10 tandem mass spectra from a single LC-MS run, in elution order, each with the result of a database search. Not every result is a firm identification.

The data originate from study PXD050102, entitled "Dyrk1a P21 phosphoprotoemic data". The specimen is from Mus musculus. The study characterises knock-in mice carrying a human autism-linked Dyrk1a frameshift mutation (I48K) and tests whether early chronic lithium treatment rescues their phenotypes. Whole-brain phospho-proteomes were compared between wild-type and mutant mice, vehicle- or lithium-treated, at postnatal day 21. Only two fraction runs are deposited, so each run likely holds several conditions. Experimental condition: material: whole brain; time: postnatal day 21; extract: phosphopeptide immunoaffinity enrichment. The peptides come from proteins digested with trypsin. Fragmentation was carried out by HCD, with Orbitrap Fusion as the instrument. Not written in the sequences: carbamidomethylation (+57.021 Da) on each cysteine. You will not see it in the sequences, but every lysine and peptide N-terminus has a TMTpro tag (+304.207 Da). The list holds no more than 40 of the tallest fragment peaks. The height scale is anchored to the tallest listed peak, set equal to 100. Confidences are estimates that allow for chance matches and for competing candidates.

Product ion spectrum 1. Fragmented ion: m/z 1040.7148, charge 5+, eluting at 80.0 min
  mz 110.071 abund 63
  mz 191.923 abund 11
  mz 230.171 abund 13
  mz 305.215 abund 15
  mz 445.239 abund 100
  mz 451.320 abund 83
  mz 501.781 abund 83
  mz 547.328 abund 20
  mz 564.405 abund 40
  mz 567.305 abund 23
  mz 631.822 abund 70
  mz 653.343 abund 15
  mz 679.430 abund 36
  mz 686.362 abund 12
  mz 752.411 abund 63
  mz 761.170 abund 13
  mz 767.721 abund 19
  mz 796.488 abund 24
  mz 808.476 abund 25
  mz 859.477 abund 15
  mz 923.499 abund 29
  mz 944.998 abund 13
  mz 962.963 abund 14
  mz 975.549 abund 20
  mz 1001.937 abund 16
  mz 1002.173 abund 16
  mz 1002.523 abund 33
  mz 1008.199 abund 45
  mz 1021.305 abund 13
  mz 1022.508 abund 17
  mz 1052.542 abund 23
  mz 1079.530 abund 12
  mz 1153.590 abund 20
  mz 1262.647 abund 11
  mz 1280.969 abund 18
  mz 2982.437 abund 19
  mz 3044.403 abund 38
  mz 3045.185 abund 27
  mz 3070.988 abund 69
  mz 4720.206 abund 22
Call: SSSSVHLMEPQTTVVHNATDGIKGSTES[+79.9663]CNTTTEDEDLK isolated at M+1, probability 0.15; else SSSSVHLMEPQTTVVHNATDGIKGS[+79.9663]TESCNTTTEDEDLK isolated at M+1, probability 0.15; else SSSSVHLMEPQTT[+79.9663]VVHNATDGIKGSTESCNTTTEDEDLK isolated at M+1, probability 0.10; else SSSSVHLMEPQT[+79.9663]TVVHNATDGIKGSTESCNTTTEDEDLK isolated at M+1, probability 0.10
Observed mass: 5198.538 Da (M+1 peak)
Fragment annotation for the leading candidate: immonium H (110.071), cleaved tag (305.215), b(6)++ (445.239), y(1) (451.320), b(7)++ (501.781), y(2) (564.405), b(8)++ (567.305), b(9)++ (631.822), b(4) (653.343), y(3) (679.430), b(5) (752.411), y(4) (808.476), y(5) (923.499), y(6) (1052.542), y(7) (1153.590), b(9) (1262.647), y(37) (4720.206)

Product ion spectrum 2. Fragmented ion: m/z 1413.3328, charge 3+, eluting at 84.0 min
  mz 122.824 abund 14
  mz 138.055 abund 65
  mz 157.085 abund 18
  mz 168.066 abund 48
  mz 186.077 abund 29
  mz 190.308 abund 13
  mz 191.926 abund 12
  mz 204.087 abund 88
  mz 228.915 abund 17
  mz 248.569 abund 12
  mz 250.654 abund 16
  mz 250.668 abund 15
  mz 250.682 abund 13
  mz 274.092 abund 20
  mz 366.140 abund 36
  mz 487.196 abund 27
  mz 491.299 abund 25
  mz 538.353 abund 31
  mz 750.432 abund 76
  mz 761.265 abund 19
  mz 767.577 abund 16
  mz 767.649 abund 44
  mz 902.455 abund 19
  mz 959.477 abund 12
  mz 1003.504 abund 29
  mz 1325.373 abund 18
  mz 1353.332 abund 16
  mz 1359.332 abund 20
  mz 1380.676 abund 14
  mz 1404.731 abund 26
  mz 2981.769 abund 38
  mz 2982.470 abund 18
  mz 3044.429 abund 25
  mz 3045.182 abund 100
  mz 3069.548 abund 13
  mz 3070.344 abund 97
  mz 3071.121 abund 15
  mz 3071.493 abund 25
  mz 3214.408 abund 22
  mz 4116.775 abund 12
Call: TETEHTPAVCNVSSVQNGIM[+15.9949]LVHTDS[+79.9663]YDPDSK isolated at M+2, probability 0.10; else TETEHTPAVCNVSSVQNGIM[+15.9949]LVHT[+79.9663]DSYDPDSK isolated at M+2, probability 0.10; else TETEHTPAVCNVSSVQNGIM[+15.9949]LVHTDSY[+79.9663]DPDSK isolated at M+2, probability 0.10; else TETEHTPAVCNVS[+79.9663]SVQNGIM[+15.9949]LVHTDSYDPDSK isolated at M+2, probability 0.10
Observed mass: 4236.977 Da (M+2 peak)
Fragment annotation for the leading candidate: y(2) (538.353), y(4) (750.432), b(5) (902.455), b(6) (1003.504)

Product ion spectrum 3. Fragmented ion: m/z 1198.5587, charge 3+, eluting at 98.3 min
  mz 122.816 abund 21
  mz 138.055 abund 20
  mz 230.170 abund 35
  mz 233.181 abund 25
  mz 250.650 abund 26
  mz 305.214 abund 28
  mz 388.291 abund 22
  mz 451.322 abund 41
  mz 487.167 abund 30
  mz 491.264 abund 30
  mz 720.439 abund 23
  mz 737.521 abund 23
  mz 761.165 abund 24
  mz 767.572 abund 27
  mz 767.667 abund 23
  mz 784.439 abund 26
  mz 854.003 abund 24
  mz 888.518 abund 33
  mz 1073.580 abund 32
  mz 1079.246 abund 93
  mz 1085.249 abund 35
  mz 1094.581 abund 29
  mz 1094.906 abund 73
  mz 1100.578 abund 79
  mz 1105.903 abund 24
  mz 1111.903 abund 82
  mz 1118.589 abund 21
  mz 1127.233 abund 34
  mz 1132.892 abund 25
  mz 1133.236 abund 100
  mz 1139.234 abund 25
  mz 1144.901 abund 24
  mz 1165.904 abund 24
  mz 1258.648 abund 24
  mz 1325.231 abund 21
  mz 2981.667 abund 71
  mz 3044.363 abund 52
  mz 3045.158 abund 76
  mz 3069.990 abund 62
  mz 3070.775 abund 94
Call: KIAELEEERS[+79.9663]QGSTS[+79.9663]NS[+79.9663]DWM[+15.9949]K, probability 0.20; else KIAELEEERS[+79.9663]QGS[+79.9663]TSNS[+79.9663]DWM[+15.9949]K, probability 0.15; else KIAELEEERS[+79.9663]QGS[+79.9663]TS[+79.9663]NSDWM[+15.9949]K, probability 0.10; else KIAELEEERS[+79.9663]QGST[+79.9663]SNS[+79.9663]DWM[+15.9949]K, probability 0.10
Observed mass: 3592.654 Da
Fragment annotation for the leading candidate: cleaved tag (305.214), y(1) (451.322), y(3)-CH4SO (720.439), b(1) (737.521), y(3) (784.439), b(9)++ (854.003), b(10)-H3PO4++ (888.518), p-H3PO4+++ (1165.904)

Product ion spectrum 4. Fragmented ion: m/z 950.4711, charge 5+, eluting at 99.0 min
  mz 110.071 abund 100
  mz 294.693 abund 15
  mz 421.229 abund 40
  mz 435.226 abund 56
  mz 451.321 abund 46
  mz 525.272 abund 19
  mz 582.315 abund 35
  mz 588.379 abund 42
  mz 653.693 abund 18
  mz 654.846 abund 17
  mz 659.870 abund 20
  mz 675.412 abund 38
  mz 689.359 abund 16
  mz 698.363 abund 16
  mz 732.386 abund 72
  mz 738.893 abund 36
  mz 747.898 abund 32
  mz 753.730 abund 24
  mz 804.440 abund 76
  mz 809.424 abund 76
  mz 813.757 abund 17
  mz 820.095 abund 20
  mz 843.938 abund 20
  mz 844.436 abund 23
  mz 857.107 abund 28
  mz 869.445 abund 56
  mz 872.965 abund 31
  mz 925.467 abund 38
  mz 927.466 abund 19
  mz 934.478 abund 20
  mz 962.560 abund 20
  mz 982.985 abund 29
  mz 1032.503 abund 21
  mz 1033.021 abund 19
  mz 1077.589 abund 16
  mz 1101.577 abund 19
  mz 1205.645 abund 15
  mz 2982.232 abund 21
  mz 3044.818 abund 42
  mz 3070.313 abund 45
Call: QSPDHPTLGASVLHITENGPTEVDYS[+79.9663]PSDIQDSSLSHK isolated at M+1, probability 0.90; else QSPDHPTLGASVLHITEN[+0.9840]GPTEVDYS[+79.9663]PSDIQDSSLSHK, probability 0.05
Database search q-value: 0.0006 | Observed mass: 4747.319 Da (M+1 peak)
Fragment annotation for the leading candidate: immonium H (110.071), y(2)++ (294.693), b(5)++ (435.226), y(1) (451.321), b(7)-H2O++ (525.272), b(14)+++ (582.315), y(2) (588.379), b(16)+++ (653.693), b(10)++ (654.846), y(9)++ (659.870), y(3) (675.412), b(11)-H2O++ (689.359), b(11)++ (698.363), b(4) (732.386), b(12)-H2O++ (738.893), b(12)++ (747.898), b(19)+++ (753.730), b(13)++ (804.440), y(12)++ (809.424), y(13)-H3PO4++ (843.938), y(13)-H3PO4++ isotope (844.436), b(5) (869.445), b(14)++ (872.965), y(14)-H3PO4++ (925.467), y(6) (962.560), y(15)-H3PO4++ (982.985), y(7) (1077.589), b(18)++ (1101.577), y(8) (1205.645)

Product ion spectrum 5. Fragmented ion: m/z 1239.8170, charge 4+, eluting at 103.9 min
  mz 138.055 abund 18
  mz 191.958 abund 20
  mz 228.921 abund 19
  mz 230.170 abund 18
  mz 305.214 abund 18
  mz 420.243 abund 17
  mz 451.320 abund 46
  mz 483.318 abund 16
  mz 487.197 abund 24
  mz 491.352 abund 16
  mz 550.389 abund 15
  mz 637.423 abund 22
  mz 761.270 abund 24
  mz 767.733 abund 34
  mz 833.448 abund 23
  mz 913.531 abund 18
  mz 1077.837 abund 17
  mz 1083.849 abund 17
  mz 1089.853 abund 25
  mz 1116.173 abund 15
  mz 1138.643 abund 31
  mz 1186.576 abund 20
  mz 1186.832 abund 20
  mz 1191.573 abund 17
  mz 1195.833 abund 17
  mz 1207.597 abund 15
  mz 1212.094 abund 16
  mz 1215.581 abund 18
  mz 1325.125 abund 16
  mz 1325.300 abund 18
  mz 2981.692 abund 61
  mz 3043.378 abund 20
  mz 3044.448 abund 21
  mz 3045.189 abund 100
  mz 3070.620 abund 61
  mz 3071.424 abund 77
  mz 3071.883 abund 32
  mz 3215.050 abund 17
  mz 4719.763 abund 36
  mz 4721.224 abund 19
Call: DLKGPSSQEDESGGLEDS[+79.9663]PDRGACST[+79.9663]PEM[+15.9949]PQFESVK isolated at M+1, probability 0.20; else DLKGPSSQEDESGGLEDS[+79.9663]PDRGACS[+79.9663]TPEM[+15.9949]PQFESVK isolated at M+1, probability 0.10; else DLKGPSSQEDES[+79.9663]GGLEDS[+79.9663]PDRGACSTPEM[+15.9949]PQFESVK isolated at M+1, probability 0.10; else DLKGPSSQEDESGGLEDSPDRGACS[+79.9663]T[+79.9663]PEM[+15.9949]PQFESVK isolated at M+1, probability 0.05
Observed mass: 4955.239 Da (M+1 peak)
Fragment annotation for the leading candidate: cleaved tag (305.214), b(1) (420.243), y(1) (451.320), b(3)++ (483.318), y(2) (550.389), y(3) (637.423), b(10)++ (833.448), y(5) (913.531), y(7) (1138.643)

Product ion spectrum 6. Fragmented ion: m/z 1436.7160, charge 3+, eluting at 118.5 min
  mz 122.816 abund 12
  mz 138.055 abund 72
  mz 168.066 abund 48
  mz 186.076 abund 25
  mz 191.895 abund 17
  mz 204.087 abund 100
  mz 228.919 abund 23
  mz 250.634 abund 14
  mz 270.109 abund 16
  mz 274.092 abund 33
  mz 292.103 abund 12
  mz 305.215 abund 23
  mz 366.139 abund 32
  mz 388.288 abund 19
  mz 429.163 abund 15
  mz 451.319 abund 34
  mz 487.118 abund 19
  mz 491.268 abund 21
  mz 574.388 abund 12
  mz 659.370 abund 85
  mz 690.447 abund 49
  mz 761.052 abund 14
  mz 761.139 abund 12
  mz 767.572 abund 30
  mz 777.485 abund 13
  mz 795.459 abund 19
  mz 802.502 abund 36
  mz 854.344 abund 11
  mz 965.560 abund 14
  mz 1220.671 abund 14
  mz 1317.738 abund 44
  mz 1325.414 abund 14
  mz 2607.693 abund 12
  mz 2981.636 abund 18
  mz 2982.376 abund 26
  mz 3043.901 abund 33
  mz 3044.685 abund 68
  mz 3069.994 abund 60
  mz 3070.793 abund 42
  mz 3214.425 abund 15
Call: VGIVEPSSATSGDSDDAAPSSSSILS[+79.9663]STPPSASTSPAAK isolated at M+1, probability 0.10; else VGIVEPS[+79.9663]SATSGDSDDAAPSSSSILSSTPPSASTSPAAK isolated at M+1, probability 0.05; else VGIVEPSSATSGDSDDAAPSSSSILSS[+79.9663]TPPSASTSPAAK isolated at M+1, probability 0.05; else VGIVEPSS[+79.9663]ATSGDSDDAAPSSSSILSSTPPSASTSPAAK isolated at M+1, probability 0.05
Observed mass: 4307.126 Da (M+1 peak)
Fragment annotation for the leading candidate: cleaved tag (305.215), y(1) (451.319), b(3) (574.388), y(11)++ (659.370), y(4) (690.447), y(5) (777.485), b(5) (802.502), y(7) (965.560), y(10) (1220.671), y(11) (1317.738)

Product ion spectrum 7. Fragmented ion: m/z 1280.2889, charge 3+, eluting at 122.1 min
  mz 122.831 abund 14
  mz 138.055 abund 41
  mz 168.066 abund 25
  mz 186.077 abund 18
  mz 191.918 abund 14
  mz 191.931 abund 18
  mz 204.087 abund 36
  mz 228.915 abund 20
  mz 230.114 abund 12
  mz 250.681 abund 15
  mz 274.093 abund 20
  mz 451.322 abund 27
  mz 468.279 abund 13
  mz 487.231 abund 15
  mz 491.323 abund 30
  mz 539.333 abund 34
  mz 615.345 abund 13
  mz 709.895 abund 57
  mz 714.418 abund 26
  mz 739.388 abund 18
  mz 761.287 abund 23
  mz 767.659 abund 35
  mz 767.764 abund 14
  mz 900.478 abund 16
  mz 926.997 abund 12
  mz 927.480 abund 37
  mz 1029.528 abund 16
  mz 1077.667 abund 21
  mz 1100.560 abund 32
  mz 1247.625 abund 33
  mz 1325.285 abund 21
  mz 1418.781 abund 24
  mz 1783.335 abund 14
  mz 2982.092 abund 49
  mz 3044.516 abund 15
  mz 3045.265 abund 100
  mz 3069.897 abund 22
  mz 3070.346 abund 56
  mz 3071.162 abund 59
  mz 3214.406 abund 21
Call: SGSYLNSSINSAWSEHS[+79.9663]LDPEDIRDELK isolated at M+1, probability 0.45
Observed mass: 3837.845 Da (M+1 peak)
Fragment annotation: y(1) (451.322), y(6)++ (539.333), y(9)++ (709.895), y(13)-H3PO4++ (926.997), y(6) (1077.667), b(8) (1100.560), y(9) (1418.781)

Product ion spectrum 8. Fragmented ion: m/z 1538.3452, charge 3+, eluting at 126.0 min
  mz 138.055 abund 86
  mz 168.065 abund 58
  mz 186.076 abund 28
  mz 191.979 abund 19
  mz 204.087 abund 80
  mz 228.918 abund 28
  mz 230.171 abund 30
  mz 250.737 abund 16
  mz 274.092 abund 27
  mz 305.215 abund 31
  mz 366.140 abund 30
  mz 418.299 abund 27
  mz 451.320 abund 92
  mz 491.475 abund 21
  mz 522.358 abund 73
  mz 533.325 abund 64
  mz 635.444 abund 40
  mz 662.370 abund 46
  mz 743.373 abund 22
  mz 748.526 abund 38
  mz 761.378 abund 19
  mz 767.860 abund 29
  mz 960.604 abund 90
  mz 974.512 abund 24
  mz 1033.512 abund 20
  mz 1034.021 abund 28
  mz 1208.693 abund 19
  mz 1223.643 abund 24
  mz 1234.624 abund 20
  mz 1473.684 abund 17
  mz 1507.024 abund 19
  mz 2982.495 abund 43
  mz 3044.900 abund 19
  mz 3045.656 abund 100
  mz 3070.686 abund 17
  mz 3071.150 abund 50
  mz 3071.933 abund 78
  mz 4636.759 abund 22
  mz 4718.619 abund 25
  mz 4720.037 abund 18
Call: EGILADCEKETCS[+79.9663]PVSEGEEFS[+79.9663]S[+79.9663]PATNTCGAK, probability 0.15; else EGILADCEKETCS[+79.9663]PVS[+79.9663]EGEEFSS[+79.9663]PATNTCGAK, probability 0.10; else EGILADCEKET[+79.9663]CS[+79.9663]PVSEGEEFSS[+79.9663]PATNTCGAK, probability 0.05
Observed mass: 4612.014 Da
Fragment annotation for the leading candidate: cleaved tag (305.215), y(1) (451.320), y(2) (522.358), y(9) (1223.643)

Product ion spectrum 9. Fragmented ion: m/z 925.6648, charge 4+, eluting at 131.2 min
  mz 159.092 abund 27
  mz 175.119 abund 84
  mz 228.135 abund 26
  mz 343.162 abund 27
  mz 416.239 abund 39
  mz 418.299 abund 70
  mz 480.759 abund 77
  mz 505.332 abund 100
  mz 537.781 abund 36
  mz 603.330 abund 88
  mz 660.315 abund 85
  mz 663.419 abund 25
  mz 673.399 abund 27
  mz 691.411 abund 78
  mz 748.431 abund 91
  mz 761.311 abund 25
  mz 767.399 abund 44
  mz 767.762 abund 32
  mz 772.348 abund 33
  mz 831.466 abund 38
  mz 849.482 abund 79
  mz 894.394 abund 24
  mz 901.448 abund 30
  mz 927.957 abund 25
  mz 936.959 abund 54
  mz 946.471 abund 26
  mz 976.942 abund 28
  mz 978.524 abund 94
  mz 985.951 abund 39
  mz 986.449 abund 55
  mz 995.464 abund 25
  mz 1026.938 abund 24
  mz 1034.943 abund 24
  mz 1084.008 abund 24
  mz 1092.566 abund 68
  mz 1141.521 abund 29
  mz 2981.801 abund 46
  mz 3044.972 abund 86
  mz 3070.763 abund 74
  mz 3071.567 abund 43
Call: LSWGTENLDNVALSSS[+79.9663]PIHSGRS[+79.9663]S[+79.9663]PCLDR, probability 0.30; else LSWGTENLDNVALSSS[+79.9663]PIHS[+79.9663]GRSS[+79.9663]PCLDR, probability 0.25; else LSWGTENLDNVALS[+79.9663]SSPIHSGRS[+79.9663]S[+79.9663]PCLDR, probability 0.05; else LSWGTENLDNVALSS[+79.9663]SPIHSGRS[+79.9663]S[+79.9663]PCLDR, probability 0.05
Observed mass: 3698.630 Da
Fragment annotation for the leading candidate: immonium W (159.092), y(1) (175.119), int. NL (228.135), int. NLD (343.162), b(1) (418.299), b(2) (505.332), y(5) (660.315), a(3) (663.419), b(3)-H2O (673.399), b(3) (691.411), b(4) (748.431), y(13)-H3PO4++ (772.348), b(5)-H2O (831.466), b(5) (849.482), b(6) (978.524), y(18)-H3PO4++ (1034.943), b(7) (1092.566)

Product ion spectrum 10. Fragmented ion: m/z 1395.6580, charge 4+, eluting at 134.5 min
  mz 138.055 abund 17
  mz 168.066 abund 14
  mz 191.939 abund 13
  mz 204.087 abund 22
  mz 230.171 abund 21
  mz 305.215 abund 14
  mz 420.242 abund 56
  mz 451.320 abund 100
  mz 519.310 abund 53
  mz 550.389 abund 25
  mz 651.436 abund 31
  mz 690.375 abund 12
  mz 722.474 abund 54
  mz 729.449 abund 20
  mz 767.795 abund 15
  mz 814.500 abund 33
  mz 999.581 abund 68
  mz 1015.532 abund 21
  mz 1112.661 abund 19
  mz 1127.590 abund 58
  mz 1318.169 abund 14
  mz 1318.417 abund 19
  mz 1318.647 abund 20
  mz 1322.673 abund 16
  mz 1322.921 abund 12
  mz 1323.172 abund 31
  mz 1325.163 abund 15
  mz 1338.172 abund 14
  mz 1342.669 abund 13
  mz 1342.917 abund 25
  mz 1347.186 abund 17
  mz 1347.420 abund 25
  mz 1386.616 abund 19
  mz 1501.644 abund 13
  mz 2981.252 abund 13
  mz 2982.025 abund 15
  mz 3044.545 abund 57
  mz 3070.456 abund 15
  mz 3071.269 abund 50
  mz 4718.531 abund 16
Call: none found
Observed mass: 5578.603 Da